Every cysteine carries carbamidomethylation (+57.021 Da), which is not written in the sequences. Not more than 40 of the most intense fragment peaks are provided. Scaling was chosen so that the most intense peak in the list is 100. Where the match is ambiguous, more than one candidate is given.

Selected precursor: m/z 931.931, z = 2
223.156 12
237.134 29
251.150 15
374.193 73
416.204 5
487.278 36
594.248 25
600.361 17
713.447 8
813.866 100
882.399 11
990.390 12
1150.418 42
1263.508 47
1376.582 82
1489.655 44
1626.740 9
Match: VHHIIICGHSDCGAMR
Posterior probability: 0.99
Molecular formula: C76H123N27O22S3 | Theoretical neutral mass: 1861.8498 Da | Bonds covered: 8 of 15 | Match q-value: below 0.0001 | Protein match: Carbonic anhydrase (cynT, Q88RM9) | Residues: 111-126 | Taxon: Pseudomonas putida | Order not shown by the fragments: G8-D11, C12-R16
Assigned peaks:
223.156: HI-28 internal
237.134: b2
251.150: HI internal
374.193: b3
416.204: y4-18
487.278: b4
594.248: y5
600.361: b5
713.447: b6
813.866: y14^2
882.399: y15^2
990.390: y9
1150.418: y10
1263.508: y11
1376.582: y12
1489.655: y13
1626.740: y14

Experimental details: The sample comes from Pseudomonas putida KT2440. The sample: strain: PaW85 (KT2440 isogenic); material: whole cells; genotype: wild type; medium: M9 glucose + casamino acids; time: mid-log phase. Protein cleavage by trypsin. Spectra from LTQ Orbitrap XL.